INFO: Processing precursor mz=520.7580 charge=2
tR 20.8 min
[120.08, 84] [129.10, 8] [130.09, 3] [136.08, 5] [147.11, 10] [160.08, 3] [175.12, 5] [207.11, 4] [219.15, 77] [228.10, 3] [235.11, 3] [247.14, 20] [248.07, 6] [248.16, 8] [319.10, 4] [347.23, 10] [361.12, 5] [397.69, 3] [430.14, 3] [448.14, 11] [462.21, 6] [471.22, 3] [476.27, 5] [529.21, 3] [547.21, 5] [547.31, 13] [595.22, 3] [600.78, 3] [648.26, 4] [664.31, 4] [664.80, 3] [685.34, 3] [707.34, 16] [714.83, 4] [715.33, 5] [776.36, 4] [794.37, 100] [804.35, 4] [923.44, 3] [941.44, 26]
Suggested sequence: VFSC(cam)AEVTK - 99%
Monoisotopic mass: 1039.5008 Da; Share of listed intensity explained: 85%; Bond coverage: 8 of 8; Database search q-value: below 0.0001
Peak identities:
[120.08, 84][immonium F] [129.10, 8][y1-H2O] [130.09, 3][y1-NH3] [136.08, 5][?] [147.11, 10][y1] [160.08, 3][?] [175.12, 5][?] [207.11, 4][int(FS-CO)] [219.15, 77][a2] [228.10, 3][?] [235.11, 3][int(FS)] [247.14, 20][b2] [248.07, 6][int(SC(cam))] [248.16, 8][y2] [319.10, 4][int(SC(cam)A)] [347.23, 10][y3] [361.12, 5][int(C(cam)AE)] [397.69, 3][y7^2] [430.14, 3][?] [448.14, 11][?] [462.21, 6][y8-H2O^2] [471.22, 3][y8^2] [476.27, 5][y4] [529.21, 3][?] [547.21, 5][?] [547.31, 13][y5] [595.22, 3][?] [600.78, 3][?] [648.26, 4][?] [664.31, 4][?] [664.80, 3][?] [685.34, 3][?] [707.34, 16][y6] [714.83, 4][?] [715.33, 5][?] [776.36, 4][y7-H2O] [794.37, 100][y7] [804.35, 4][?] [923.44, 3][?] [941.44, 26][y8]

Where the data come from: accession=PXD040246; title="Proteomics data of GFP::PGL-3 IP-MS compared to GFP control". The sample originates from Caenorhabditis elegans. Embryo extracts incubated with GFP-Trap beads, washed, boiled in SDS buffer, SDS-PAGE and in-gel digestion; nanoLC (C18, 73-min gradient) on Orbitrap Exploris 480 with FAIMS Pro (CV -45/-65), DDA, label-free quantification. Conditions of this sample: material: embryos; treatment: heat stress (26 °C); extract: GFP-Trap immunoprecipitation. The proteins had been digested by trypsin. Note that the data were acquired on Orbitrap Exploris 480 with HCD fragmentation.